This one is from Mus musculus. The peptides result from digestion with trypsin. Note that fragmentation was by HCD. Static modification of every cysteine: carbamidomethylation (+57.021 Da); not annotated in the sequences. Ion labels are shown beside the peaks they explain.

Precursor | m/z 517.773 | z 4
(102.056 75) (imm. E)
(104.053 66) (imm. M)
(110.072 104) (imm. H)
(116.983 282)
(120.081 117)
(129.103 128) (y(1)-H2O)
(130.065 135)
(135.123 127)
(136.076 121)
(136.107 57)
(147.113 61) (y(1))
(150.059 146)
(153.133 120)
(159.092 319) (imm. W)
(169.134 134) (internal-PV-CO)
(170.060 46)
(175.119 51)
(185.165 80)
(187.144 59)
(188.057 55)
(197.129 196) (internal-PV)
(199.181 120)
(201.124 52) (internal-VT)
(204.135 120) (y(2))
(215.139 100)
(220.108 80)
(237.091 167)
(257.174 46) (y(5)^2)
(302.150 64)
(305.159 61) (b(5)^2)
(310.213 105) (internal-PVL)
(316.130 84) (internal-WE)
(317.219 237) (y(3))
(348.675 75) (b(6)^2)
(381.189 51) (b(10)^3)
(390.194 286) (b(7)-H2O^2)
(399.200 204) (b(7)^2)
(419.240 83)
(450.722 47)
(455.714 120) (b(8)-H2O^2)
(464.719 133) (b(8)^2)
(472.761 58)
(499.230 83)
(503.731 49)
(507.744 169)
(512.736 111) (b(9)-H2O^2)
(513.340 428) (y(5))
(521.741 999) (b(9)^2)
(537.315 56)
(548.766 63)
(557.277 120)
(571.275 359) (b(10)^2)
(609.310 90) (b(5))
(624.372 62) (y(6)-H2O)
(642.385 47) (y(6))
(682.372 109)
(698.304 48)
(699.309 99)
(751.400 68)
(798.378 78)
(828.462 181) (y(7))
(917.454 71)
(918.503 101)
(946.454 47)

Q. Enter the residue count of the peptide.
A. A total of 18 residues.

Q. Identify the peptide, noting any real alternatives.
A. RDVTHSTMNVVWEPVLGK [high]

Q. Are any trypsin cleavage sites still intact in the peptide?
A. It contains 1, located after R1.

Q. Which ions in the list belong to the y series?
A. y1, y2, y3, y5, y6 and y7.

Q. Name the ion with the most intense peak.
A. That peak, m/z 521.741, is b(9)^2: the first 9 residues (RDVTHSTMN), charge 2+.

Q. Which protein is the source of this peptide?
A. Collagen alpha-1(XII) chain (Col12a1, Q60847), residues 1575 to 1592.